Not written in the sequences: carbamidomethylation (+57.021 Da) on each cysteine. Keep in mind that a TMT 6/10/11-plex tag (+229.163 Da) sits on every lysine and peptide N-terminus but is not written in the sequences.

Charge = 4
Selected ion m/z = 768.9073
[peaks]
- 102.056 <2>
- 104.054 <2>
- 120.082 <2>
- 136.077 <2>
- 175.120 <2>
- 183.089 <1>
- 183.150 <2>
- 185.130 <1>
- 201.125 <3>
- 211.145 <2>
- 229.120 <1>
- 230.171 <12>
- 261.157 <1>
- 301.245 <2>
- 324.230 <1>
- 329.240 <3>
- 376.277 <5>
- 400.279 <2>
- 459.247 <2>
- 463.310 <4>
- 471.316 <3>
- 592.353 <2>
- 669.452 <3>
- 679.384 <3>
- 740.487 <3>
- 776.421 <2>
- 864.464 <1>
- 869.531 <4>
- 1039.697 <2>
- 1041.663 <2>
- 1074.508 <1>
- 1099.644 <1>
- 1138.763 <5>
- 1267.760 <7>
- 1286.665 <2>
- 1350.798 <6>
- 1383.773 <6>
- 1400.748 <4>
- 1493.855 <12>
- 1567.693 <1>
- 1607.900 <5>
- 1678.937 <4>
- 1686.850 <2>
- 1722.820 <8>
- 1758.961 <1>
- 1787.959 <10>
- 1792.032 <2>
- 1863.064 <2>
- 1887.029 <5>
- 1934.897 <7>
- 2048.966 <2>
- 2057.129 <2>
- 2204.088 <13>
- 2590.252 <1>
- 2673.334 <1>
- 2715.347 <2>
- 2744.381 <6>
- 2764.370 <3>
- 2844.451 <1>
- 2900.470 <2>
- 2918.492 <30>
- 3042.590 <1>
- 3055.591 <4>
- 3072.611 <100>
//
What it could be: unknown

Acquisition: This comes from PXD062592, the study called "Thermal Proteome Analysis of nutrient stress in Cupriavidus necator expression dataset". The biological source of the sample is Cupriavidus necator H16. The sample: strain: H16; material: cells. enzyme=trypsin. Instrument of acquisition: Q Exactive. Multiply charged fragments may be listed at their singly charged m/z, since the data were charge-deconvoluted.